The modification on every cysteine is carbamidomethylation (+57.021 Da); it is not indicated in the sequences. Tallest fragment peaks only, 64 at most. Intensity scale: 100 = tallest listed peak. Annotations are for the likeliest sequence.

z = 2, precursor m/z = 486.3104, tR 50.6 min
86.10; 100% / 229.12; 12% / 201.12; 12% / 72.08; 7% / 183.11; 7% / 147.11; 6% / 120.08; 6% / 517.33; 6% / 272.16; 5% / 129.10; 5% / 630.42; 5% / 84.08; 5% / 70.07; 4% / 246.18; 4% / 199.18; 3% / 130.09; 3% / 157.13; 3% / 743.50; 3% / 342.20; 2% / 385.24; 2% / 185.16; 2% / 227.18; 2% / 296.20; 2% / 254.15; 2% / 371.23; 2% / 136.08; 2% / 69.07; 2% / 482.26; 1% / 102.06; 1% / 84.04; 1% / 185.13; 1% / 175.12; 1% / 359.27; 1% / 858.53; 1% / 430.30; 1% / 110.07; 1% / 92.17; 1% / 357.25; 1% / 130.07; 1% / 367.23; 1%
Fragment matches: {"Imm-L/I": 86.10, "b2": 229.12, "a2": 201.12, "Imm-V": 72.08, "y1": 147.11, "y5": 517.33, "internal LSA": 272.16, "y1-H2O": 129.10, "y6": 630.42, "Imm-K-NH3": 84.08, "y2": 246.18, "internal IL-CO": 199.18, "y1-NH3": 130.09, "internal AL-CO": 157.13, "y7": 743.50, "b3": 342.20, "internal ILSA": 385.24, "internal IL": 227.18, "internal LSA-H2O": 254.15, "internal SALV": 371.23, "internal AL": 185.13, "y3": 359.27, "y8": 858.53, "y4": 430.30}
Interpretation: LDILSALVK, probability 0.99
Precursor mass error: -0.0 ppm; Cleavages seen: 8 of 8; Source protein: Uncharacterized protein (VSAL_p320_21, B6ET63); Protein positions: 63-71; Precursor neutral mass: 970.606 Da

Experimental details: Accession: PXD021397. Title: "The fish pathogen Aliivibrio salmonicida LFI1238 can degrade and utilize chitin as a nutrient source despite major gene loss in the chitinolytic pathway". The material is from Aliivibrio salmonicida LFI1238. Conditions of this sample: strain: LFI1238; medium: minimal medium with 1% beta-chitin as sole carbon source; time: mid-exponential phase. Proteolysis: trypsin. Fragmentation by HCD; spectra measured on Q Exactive.